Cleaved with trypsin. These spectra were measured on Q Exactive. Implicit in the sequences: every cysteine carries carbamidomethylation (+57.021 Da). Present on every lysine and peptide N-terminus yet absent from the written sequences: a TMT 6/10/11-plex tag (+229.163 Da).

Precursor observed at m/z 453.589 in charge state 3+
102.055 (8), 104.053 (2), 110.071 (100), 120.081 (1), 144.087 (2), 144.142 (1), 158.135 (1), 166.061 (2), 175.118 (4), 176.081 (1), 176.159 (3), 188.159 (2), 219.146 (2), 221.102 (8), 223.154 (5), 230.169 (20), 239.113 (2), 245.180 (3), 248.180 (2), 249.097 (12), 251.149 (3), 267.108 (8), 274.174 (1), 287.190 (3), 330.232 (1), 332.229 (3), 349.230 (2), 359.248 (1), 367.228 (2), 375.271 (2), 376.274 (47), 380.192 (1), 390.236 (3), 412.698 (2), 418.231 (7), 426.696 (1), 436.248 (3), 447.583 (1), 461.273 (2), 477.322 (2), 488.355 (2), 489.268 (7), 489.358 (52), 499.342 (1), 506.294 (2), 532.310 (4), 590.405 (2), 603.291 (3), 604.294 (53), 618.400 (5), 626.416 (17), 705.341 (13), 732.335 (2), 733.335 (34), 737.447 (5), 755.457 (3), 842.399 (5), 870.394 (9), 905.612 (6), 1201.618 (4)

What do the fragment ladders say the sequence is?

Precursor m/z 453.589, charge 3+, neutral mass 1357.745 Da.

In the y series, reading runs from the C-terminus and begins at water plus a proton (19.018):
y1 376.274: +357.256 = K(+229.16)
y2 489.358: +113.084 = L/I
y3 626.416: +137.058 = H
y4 755.457: +129.041 = E
Whole peptide (MH+) minus the last y ion: 603.30 = a gap, not read here

b series, N-terminal end first, starting from the mass of a proton (1.007):
b1 287.190: +286.183 = G with the terminal +229.16
b2 418.231: +131.041 = M
b3 489.268: +71.037 = A
b4 604.294: +115.026 = D
b5 733.335: +129.041 = E
b6 870.394: +137.059 = H
Remainder from the last b ion to MH+ minus water: 470.35 = perhaps K(+229.16) + L/I (order unknown)

Match = GMADEHLK, mass (calc.) = 1357.743 Da. These steps cannot tell L from I.

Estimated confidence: high
Annotation: 376.274 y1 | 489.358 y2 | 245.180 y2++ | 626.416 y3 | 755.457 y4 | 287.190 b1 | 418.231 b2 | 489.268 b3 | 604.294 b4 | 733.335 b5 | 870.394 b6 | 359.248 y1-NH3 | 737.447 y4-H2O | 426.696 b6-H2O++ | 390.236 a2 | 461.273 a3 | 705.341 a5 | 842.399 a6 | 447.583 precursor-H2O+++ | 223.154 internal HL-CO | 239.113 internal EH-CO | 249.097 internal EH-H2O | 251.149 internal HL | 267.108 internal EH | 380.192 internal EHL | 102.055 Imm-E | 104.053 Imm-M | 110.071 Imm-H | 230.169 tag ion